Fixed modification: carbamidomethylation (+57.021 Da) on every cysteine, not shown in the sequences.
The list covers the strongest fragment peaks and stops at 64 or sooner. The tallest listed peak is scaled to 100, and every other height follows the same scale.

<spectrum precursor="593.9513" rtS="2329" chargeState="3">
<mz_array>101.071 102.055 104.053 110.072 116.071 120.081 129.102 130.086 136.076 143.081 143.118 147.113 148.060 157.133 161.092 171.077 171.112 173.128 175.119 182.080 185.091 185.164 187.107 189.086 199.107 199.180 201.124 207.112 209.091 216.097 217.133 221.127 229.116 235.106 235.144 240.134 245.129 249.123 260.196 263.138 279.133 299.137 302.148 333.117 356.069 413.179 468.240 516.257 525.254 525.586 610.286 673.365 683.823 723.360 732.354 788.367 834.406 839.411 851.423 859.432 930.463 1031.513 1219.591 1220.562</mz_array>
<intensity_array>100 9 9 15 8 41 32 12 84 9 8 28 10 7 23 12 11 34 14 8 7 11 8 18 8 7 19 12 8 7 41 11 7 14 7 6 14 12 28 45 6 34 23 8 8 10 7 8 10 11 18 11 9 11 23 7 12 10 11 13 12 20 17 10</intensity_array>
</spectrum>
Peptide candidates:
* TSQPFGMTAGEHFELK [near certain, 99%]
PTMs: none; Formula: C79H118N20O25S; Monoisotopic mass: 1778.8298 Da; Matched intensity: 48%; Bond coverage: 10 of 15; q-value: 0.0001; Precursor neutral mass: 1778.832 Da
Assignments: 101.07 [imm Q], 120.08 [imm F], 299.14 [b3-H2O], 129.10 [y1-H2O], 147.11 [y1], 260.20 [y2], 302.15 [int PFG], 161.09 [a2], 732.35 [y13 2+], 1031.51 [y9], 189.09 [b2], 610.29 [y11 2+], 1219.59 [y11], 110.07 [imm H], 859.43 [y7], 130.09 [y1-NH3], 171.08 [b2-H2O], 930.46 [y8], 673.37 [y5], 102.06 [imm E], 104.05 [imm M], 683.82 [y12 2+], 516.26 [y9 2+]

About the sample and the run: Taxon: Arabidopsis thaliana. Experimental condition: material: anthers; time: flower stage 12-15; genotype: QQS overexpression (35S:QQS-GFP); extract: anti-GFP immunoprecipitation. The protease here was trypsin. The instrument in this experiment was LTQ; ions were fragmented by HCD.